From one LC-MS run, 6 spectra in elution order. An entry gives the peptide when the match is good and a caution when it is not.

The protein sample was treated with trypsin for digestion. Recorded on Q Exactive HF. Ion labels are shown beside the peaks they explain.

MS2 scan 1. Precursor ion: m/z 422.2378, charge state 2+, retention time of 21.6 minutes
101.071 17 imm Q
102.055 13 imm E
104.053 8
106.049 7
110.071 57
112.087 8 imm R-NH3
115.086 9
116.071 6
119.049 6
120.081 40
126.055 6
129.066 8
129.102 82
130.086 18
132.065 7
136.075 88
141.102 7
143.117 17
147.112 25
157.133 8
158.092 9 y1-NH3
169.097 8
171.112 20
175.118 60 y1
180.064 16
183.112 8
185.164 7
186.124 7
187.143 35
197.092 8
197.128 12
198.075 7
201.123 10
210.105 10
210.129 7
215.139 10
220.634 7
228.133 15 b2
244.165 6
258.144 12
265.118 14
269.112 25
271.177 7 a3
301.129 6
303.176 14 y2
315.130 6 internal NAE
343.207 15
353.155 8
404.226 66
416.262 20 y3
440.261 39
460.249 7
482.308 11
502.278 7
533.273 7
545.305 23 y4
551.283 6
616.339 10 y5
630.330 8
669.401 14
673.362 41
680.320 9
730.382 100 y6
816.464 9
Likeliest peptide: INAEIQR
Conf.: 90%
Calculated mass: 842.4610 Da; Protein: Sperm equatorial segment protein 1 (Spesp1, A0ABM2WZG7)

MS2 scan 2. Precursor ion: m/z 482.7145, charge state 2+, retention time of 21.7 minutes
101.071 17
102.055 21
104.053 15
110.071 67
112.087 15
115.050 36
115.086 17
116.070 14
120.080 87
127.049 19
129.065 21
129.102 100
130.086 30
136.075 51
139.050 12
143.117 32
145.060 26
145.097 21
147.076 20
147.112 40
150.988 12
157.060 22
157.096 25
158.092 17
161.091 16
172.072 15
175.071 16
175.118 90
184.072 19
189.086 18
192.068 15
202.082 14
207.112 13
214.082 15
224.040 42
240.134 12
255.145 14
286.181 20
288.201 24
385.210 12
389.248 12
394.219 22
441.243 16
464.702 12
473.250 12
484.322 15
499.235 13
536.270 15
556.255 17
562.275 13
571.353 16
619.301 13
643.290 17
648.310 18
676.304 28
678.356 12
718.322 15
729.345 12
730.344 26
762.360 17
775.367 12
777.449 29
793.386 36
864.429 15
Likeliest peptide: unassigned

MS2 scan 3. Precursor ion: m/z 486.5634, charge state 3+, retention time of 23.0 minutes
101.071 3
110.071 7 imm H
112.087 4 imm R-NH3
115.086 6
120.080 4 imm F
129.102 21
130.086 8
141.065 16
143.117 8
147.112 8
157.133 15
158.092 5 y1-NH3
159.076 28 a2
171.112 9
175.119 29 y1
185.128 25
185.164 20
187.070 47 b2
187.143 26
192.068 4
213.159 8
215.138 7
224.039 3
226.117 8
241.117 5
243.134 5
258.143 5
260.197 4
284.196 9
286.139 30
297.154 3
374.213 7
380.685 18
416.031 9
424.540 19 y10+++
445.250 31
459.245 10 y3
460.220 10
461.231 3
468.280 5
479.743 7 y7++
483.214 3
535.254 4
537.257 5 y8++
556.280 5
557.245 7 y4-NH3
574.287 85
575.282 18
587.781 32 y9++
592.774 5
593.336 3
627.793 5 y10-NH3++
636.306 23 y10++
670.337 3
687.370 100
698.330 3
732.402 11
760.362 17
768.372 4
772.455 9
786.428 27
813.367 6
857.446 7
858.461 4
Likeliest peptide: ADPTDRVEDFHR
Conf.: 95%
Calculated mass: 1456.6695 Da
Further peaks fit a co-eluting peptide: DAVIEAAQR (2+), giving b3 286.139, y3 374.213, y4 445.250, b7 670.337, y6 687.370

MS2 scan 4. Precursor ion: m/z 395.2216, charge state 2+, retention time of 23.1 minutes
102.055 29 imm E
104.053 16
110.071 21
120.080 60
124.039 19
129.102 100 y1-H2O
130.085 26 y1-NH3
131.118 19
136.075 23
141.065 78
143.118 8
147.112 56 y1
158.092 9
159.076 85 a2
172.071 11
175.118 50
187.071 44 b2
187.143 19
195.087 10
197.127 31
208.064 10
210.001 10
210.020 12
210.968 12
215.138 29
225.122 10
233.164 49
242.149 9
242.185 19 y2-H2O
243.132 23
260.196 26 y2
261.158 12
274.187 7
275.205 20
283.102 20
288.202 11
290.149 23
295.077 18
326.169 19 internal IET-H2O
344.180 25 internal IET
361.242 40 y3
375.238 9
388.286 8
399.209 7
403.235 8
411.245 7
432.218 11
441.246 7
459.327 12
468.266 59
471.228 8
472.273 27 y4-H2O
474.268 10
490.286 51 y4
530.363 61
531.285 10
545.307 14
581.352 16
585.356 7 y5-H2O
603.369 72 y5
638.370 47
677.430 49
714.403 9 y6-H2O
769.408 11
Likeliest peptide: GEIETLK
Conf.: 90%
Calculated mass: 788.4280 Da
Further peaks fit a co-eluting peptide: LQGNMGIGHVR (3+), giving y1 175.118, b2 242.149, y2 274.187, y3 411.245, y4 468.266, y5 581.352, y6 638.370, y7 769.408

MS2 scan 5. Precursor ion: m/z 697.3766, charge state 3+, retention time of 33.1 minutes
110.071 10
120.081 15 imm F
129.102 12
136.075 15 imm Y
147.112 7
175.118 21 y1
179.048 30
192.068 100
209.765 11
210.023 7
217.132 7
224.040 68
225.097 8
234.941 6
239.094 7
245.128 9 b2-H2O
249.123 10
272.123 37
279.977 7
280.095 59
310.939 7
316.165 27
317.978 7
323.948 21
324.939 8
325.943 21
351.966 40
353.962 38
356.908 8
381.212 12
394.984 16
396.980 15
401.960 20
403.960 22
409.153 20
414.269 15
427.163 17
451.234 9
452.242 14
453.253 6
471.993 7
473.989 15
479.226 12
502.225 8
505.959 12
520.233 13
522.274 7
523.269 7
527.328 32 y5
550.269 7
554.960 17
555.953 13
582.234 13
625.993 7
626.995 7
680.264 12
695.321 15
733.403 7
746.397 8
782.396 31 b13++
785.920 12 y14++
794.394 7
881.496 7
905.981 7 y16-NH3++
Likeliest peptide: VYTRPEAFSQIRDPALAR
Conf.: 60%

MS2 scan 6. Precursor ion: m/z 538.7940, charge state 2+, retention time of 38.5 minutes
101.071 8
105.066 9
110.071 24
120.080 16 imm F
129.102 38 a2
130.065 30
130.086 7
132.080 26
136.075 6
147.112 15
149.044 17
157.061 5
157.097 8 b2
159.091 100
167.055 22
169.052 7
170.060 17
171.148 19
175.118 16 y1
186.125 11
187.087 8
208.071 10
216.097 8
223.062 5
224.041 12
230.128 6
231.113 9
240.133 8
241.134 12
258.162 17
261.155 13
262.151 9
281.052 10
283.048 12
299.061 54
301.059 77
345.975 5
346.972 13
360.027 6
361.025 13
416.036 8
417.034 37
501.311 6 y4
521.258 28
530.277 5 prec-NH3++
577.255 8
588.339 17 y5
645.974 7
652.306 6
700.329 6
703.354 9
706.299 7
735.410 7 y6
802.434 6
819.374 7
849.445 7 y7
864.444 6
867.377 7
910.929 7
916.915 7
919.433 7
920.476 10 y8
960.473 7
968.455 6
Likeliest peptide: GVANFSNVLR
Conf.: 90%
Calculated mass: 1075.5774 Da